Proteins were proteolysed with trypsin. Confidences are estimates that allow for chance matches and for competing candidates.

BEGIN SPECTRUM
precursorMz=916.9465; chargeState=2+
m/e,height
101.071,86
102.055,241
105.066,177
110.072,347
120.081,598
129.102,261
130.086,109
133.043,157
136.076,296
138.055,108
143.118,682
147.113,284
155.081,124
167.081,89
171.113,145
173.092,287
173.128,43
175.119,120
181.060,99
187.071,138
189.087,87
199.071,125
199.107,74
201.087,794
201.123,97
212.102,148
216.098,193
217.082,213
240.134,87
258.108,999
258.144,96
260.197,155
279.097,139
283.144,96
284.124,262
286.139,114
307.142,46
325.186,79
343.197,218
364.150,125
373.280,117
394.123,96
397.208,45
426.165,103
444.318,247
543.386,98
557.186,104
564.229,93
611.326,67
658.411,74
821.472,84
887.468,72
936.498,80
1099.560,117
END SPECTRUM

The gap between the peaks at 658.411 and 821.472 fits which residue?
Measured gap 163.061 versus residue mass 163.063: a match to tyrosine (Y).

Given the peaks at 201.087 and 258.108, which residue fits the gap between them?
Here the gap is 57.021, a match for glycine (G) with its residue mass of 57.021.

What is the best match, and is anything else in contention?
AEGISEFYDYDVALIK
Match confidence: 99%

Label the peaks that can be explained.
102.055 is Imm-E | 120.081 is Imm-F | 129.102 is y1-18 | 130.086 is y1-17 | 136.076 is Imm-Y | 143.118 is internal-GI-28 | 147.113 is y1 | 171.113 is internal-GI | 173.092 is a2 | 173.128 is internal-IS-28 | 187.071 is internal-EG | 189.087 is internal-SE-28 | 199.071 is internal-SE-18 | 201.087 is b2 | 201.123 is internal-IS | 217.082 is internal-SE | 240.134 is internal-GIS-18 | 258.108 is b3 | 258.144 is internal-GIS | 260.197 is y2 | 279.097 is internal-YD | 286.139 is internal-DVA | 364.150 is internal-SEF | 373.280 is y3 | 394.123 is internal-DYD | 426.165 is internal-FYD | 444.318 is y4 | 543.386 is y5 | 557.186 is internal-YDYD | 658.411 is y6 | 821.472 is y7 | 936.498 is y8 | 1099.560 is y9

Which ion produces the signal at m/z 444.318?
The m/z 444.318 peak is y4, meaning the last 4 residues (ALIK), charge 1+.

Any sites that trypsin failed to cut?
None were missed.